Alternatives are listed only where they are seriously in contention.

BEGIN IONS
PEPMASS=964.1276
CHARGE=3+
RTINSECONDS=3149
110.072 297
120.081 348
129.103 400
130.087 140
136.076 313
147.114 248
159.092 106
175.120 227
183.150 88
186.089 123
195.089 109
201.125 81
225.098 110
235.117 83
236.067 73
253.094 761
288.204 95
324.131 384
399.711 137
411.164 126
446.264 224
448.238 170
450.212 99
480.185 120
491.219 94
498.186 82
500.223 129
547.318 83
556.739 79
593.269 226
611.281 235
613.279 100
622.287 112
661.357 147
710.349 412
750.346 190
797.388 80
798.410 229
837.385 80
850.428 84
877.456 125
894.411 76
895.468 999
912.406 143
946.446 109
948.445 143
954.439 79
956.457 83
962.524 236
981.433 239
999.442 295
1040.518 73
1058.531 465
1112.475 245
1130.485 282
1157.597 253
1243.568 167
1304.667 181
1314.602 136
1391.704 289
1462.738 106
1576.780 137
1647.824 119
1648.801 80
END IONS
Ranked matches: {"DHASSLVSDSMLANASFVYPHNTPTTK": "99%"}
Mods: none; Formula: C125H192N34O43S; Share of listed intensity explained: 84%; Backbone bonds with an ion: 21 of 26; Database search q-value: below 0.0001; Neutral mass: 2889.361 Da; Residues the ladder does not order: D1-H2, S5-L6, N22-T23, P24-T26
Fragment matches: 147.114: y1; 446.264: y4; 661.357: y6; 798.410: y7; 399.711: y7²⁺; 895.468: y8; 448.238: y8²⁺; 1058.531: y9; 1157.597: y10; 1304.667: y11; 1391.704: y12; 1462.738: y13; 1576.780: y14; 1647.824: y15; 253.094: b2; 324.131: b3; 411.164: b4; 611.281: b6; 710.349: b7; 797.388: b8; 912.406: b9; 999.442: b10; 500.223: b10²⁺; 1130.485: b11; 1243.568: b12; 622.287: b12²⁺; 1314.602: b13; 750.346: b15²⁺; 129.103: y1-H2O; 130.087: y1-NH3; 877.456: y8-H2O; 1040.518: y9-H2O; 480.185: b5-H2O; 593.269: b6-H2O; 981.433: b10-H2O; 491.219: b10-H2O²⁺; 1112.475: b11-H2O; 556.739: b11-H2O²⁺; 613.279: b12-H2O²⁺; 225.098: a2; 186.089: int. AN; 201.125: int. SL; 450.212: int. PHNT; 110.072: immonium H; 120.081: immonium F; 136.076: immonium Y

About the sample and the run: Protease: trypsin. Fragment ions were generated by HCD.